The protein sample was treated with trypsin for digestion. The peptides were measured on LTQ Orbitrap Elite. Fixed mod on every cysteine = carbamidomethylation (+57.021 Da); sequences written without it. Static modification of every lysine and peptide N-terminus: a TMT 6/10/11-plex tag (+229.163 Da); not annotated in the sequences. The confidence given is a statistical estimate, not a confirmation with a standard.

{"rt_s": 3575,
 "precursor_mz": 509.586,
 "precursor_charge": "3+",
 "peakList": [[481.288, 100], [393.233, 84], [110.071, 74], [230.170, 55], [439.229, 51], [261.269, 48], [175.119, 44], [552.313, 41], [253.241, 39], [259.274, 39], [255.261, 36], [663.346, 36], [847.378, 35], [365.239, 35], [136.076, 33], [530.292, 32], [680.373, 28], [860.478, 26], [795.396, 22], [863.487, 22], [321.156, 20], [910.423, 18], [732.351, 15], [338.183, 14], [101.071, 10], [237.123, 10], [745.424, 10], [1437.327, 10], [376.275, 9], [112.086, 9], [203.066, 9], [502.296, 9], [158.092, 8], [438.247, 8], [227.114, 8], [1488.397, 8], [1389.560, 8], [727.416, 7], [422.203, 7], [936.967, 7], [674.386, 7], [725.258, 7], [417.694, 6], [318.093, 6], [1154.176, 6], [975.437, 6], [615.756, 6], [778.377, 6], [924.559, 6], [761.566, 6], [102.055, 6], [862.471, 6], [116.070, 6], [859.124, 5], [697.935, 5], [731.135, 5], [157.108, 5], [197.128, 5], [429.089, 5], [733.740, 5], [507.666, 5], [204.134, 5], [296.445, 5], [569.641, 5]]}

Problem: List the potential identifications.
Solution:
  YHSDDQLTYR 99%

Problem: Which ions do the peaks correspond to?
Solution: y1 at 175.119; y2 at 338.183; y3 at 439.229; y4 at 552.313; y5 at 680.373; y6 at 795.396; y7 at 910.423; b1 at 393.233; b2 at 530.292; b4 at 732.351; b5 at 847.378; b6 at 975.437; y1-H2O at 157.108; y1-NH3 at 158.092; y2-NH3 at 321.156; y3-NH3 at 422.203; y5-NH3 at 663.346; y6-NH3 at 778.377; a1 at 365.239; a2 at 502.296; int SD at 203.066; int SDD at 318.093; Imm-Q at 101.071; Imm-H at 110.071; Imm-R-NH3 at 112.086; Imm-Y at 136.076; tag ion at 230.170

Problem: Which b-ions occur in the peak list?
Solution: b1, b2, b4, b5 and b6.